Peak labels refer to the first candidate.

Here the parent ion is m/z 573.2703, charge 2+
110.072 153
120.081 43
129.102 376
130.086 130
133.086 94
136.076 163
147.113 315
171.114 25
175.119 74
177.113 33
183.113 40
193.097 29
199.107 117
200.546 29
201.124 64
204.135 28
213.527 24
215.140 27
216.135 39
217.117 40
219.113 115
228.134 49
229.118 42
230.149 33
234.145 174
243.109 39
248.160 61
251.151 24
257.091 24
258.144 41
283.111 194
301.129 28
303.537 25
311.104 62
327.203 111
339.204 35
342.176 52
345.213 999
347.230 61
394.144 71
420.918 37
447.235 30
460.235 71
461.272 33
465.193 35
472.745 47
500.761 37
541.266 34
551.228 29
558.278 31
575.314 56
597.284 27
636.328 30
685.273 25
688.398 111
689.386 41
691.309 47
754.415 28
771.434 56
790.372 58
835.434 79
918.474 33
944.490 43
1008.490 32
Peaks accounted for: 147.113 y1 +K, 234.145 y2 +S, 347.230 y3 +I, 461.272 y4 +N, 575.314 y5 +N, 688.398 y6 +L, 835.434 y7 +M[Oxidation], 311.104 b2 +M[Oxidation]Y, 685.273 b5 +M[Oxidation]LN, 129.102 y1-H2O, 130.086 y1-NH3, 216.135 y2-H2O, 217.117 y2-NH3, 771.434 y7-CH4SO, 394.144 b3-CH4SO, 283.111 a2, 342.176 int(LNN), 136.076 imm Y
Possible peptides: {"M[Oxidation]YM[Oxidation]LNNISK": "high"}
PTMs: oxidation on M1 and oxidation on M3 | Theoretical neutral mass: 1144.5257 Da | Matched intensity: 40% | Cleavages seen: 7 of 8 | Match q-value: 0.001 | Protein's organism: Anncaliia algerae | Observed mass: 1144.526 Da

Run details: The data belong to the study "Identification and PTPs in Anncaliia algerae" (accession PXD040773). The material is from Anncaliia algerae. Recorded for this sample: material: purified polar tubes from germinated spores; extract: 2.5% SDS extract. The digesting enzyme was trypsin. MS instrument: Q Exactive HF | fragmentation: HCD.